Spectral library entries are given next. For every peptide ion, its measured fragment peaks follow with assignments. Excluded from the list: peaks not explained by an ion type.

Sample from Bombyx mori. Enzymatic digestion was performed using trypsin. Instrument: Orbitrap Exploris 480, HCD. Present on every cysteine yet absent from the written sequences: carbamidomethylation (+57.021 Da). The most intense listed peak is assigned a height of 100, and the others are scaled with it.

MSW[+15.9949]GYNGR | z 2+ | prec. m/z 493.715
pk 104.054 35 "M immonium"
pk 112.088 5 "R-NH3 immonium"
pk 136.077 20 "Y immonium"
pk 158.094 9 "y1-NH3+"
pk 159.093 16 "W immonium"
pk 175.120 24 "y1+"
pk 191.086 99 "a2+"
pk 201.068 6 "b2-H2O+"
pk 219.081 27 "b2+"
pk 232.142 100 "y2+"
pk 329.159 14 "y3-NH3+"
pk 346.186 15 "y3+"
pk 376.165 8 "y6-NH3++"
pk 509.253 16 "y4+"
pk 549.245 7 "y5-NH3+"
pk 566.273 84 "y5+"
pk 751.329 22 "y6-NH3+"
pk 768.347 13 "y6+"
pk 855.374 9 "y7+"
Probability correct: 0.95

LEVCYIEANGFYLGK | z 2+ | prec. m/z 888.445
pk 186.125 5 "y2-H2O+"
pk 204.136 29 "y2+"
pk 215.140 45 "a2+"
pk 243.135 100 "b2+"
pk 317.221 19 "y3+"
pk 342.205 17 "b3+"
pk 406.201 5 "internal-YIE"
pk 423.172 11 "internal-VCY"
pk 437.188 13 "internal-CYI"
pk 480.285 20 "y4+"
pk 502.237 6 "b4+"
pk 566.232 11 "internal-CYIE"
pk 627.356 6 "y5+"
pk 684.378 21 "y6+"
pk 798.423 7 "y7+"
pk 869.458 13 "y8+"
pk 981.478 9 "y9-NH3+"
pk 998.502 18 "y9+"
pk 1111.584 14 "y10+"
pk 1274.646 10 "y11+"
pk 1434.690 6 "y12+"
Probability correct: 0.99

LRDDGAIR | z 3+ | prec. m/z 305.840
pk 112.088 12 "R-NH3 immonium"
pk 157.110 5 "y1-H2O+"
pk 158.093 14 "y1-NH3+"
pk 175.120 100 "y1+"
pk 253.168 29 "b2-NH3+"
pk 270.194 10 "b2+"
pk 271.176 9 "y2-NH3+"
pk 288.205 96 "y2+"
pk 359.242 23 "y3+"
pk 385.223 10 "b3+"
pk 392.710 5 "y7-H2O++"
pk 401.714 17 "y7++"
pk 416.264 19 "y4+"
pk 444.187 10 "internal-RDDG"
pk 482.244 5 "b4-H2O+"
pk 500.250 19 "b4+"
pk 557.273 30 "b5+"
Probability correct: 0.99